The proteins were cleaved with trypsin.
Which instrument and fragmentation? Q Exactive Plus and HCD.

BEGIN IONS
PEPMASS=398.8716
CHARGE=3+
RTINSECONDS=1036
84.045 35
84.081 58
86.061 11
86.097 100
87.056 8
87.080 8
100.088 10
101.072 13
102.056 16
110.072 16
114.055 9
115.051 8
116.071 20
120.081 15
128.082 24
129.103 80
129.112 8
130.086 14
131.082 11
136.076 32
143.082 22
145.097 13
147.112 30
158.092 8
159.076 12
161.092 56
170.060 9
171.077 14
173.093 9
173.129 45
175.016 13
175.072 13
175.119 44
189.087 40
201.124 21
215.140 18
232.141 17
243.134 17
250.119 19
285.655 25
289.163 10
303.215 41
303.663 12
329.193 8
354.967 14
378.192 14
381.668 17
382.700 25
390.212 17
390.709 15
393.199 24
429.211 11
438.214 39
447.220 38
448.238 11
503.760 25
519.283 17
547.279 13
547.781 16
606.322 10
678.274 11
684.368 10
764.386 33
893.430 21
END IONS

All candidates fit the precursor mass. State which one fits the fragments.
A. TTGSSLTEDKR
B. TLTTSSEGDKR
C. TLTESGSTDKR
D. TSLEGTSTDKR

D.

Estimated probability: 99%
Annotated peaks: y1 = 175.12; y2 = 303.22; y4 = 519.28; y5 = 606.32; y5++ = 303.66; y7 = 764.39; y7++ = 382.70; y8 = 893.43; y8++ = 447.22; y9++ = 503.76; y10++ = 547.28; b2 = 189.09; y1-NH3 = 158.09; y8-H2O++ = 438.21; b2-H2O = 171.08; a2 = 161.09; prec-NH3+++ = 393.20; int(GT-CO) = 131.08; int(GT) = 159.08; int(SL-CO) = 173.13; int(SL) = 201.12; int(LE-CO) = 215.14; int(LE) = 243.13; Imm-E-H2O = 84.05; Imm-K-NH3 = 84.08; Imm-L/I = 86.10; Imm-E = 102.06; Imm-R = 129.11; y10++ 13C = 547.78